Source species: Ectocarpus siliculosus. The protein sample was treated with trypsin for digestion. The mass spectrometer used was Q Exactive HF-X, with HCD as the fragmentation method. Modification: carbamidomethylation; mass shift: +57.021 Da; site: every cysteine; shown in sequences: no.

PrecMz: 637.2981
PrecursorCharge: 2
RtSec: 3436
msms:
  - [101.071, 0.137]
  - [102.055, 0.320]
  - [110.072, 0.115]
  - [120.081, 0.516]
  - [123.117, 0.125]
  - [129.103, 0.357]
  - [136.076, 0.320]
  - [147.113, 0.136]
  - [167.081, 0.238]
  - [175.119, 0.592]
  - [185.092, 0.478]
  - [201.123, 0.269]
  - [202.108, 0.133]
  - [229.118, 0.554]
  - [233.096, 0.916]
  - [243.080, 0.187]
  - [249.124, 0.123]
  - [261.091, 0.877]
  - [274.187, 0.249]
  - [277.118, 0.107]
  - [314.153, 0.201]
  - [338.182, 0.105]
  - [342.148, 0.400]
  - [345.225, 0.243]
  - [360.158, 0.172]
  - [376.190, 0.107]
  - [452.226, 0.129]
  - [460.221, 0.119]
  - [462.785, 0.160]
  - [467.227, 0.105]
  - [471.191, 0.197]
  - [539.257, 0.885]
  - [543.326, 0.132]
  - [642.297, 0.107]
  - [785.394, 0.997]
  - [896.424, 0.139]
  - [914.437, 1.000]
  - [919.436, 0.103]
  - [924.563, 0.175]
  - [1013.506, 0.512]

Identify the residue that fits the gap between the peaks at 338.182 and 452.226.
It works out to 114.044, which fits asparagine (N) (residue mass 114.043).

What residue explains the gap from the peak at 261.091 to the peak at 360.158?
Between the peaks lies a gap of 99.067, matching valine (V), for which the residue mass is 99.068.

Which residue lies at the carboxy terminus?
Arginine, symbol R.

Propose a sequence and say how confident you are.
EMVEFVSNYR
Confidence in the match: near certain, 99%
Not ruled out: none

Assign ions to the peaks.
175.119 -> y1, 338.182 -> y2, 452.226 -> y3, 539.257 -> y4, 785.394 -> y6, 914.437 -> y7, 1013.506 -> y8, 261.091 -> b2, 360.158 -> b3, 896.424 -> y7-18, 243.080 -> b2-18, 342.148 -> b3-18, 471.191 -> b4-18, 102.055 -> a1, 233.096 -> a2, 201.123 -> internal VE-28, 229.118 -> internal VE, 249.124 -> internal EF-28, 277.118 -> internal EF, 376.190 -> internal VEF, 120.081 -> imm. F, 136.076 -> imm. Y